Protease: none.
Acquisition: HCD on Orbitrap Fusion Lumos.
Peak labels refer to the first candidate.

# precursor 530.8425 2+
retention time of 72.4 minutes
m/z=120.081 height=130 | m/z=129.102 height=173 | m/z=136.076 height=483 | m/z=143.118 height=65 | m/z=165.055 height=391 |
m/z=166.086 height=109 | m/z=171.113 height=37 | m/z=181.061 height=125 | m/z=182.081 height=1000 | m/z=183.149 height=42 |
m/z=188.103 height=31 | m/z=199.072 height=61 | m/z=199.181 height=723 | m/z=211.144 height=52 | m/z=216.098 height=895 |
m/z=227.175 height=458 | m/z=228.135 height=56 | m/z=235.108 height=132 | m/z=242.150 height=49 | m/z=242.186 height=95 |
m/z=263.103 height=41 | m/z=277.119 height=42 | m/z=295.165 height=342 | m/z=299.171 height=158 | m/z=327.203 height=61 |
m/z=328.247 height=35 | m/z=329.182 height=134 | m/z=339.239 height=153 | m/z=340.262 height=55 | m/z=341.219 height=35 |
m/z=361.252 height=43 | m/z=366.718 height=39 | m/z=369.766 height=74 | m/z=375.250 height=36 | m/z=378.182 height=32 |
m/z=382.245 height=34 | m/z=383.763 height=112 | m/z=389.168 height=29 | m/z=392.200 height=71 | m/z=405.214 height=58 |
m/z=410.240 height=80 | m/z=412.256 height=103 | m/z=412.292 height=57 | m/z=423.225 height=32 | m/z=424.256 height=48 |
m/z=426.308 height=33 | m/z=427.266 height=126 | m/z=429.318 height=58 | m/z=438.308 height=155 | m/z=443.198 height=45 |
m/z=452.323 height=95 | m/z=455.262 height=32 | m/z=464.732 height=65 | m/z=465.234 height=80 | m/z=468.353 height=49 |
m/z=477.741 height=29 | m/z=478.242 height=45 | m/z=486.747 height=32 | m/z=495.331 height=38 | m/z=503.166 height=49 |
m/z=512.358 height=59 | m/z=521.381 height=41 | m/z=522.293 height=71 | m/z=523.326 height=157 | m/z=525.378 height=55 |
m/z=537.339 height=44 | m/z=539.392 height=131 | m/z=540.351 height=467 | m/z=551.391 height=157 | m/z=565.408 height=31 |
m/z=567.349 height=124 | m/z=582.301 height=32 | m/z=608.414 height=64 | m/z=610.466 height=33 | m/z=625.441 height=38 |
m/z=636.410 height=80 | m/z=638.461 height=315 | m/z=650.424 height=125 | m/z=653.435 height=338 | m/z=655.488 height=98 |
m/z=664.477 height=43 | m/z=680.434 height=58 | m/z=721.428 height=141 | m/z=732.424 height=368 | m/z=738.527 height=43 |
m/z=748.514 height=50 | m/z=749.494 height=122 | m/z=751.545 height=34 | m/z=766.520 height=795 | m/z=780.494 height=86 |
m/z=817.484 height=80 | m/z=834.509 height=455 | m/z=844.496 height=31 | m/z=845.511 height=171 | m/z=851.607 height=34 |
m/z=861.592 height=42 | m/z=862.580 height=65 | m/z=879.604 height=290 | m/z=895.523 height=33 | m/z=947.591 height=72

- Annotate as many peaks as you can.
  136.08 is imm. Y; 143.12 is internal AV-CO; 171.11 is internal AV; 182.08 is y1; 199.18 is a2; 227.18 is b2; 228.14 is internal VQ; 242.15 is internal QL; 242.19 is internal IK; 295.17 is y2; 299.17 is internal AVQ; 340.26 is b3; 341.22 is internal VQL; 375.25 is b7-NH3(2+); 383.76 is b7(2+); 405.21 is y3-H2O; 412.26 is internal AVQL; 412.29 is internal IKAV; 423.23 is y3; 426.31 is internal LIKA; 427.27 is internal KAVQ; 468.35 is b4; 521.38 is b5-H2O; 522.29 is y4; 539.39 is b5; 610.47 is a6; 638.46 is b6; 721.43 is y6; 738.53 is a7; 748.51 is b7-H2O; 749.49 is b7-NH3; 766.52 is b7; 817.48 is y7-NH3; 834.51 is y7; 851.61 is a8; 861.59 is b8-H2O; 862.58 is b8-NH3; 879.60 is b8; 947.59 is y8

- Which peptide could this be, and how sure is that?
  1. LLIKAVQLY	almost certain, 99%

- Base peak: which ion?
  m/z 182.081, ion y1, the last residue (Y), charge 1+.

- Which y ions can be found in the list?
  y1, y2, y3, y4, y6, y7 and y8.

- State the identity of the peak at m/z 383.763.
  m/z 383.763 is assigned as b7(2+), that is, the first 7 residues (LLIKAVQ), charge 2+.

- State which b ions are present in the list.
  b2, b3, b4, b5, b6, b7 and b8.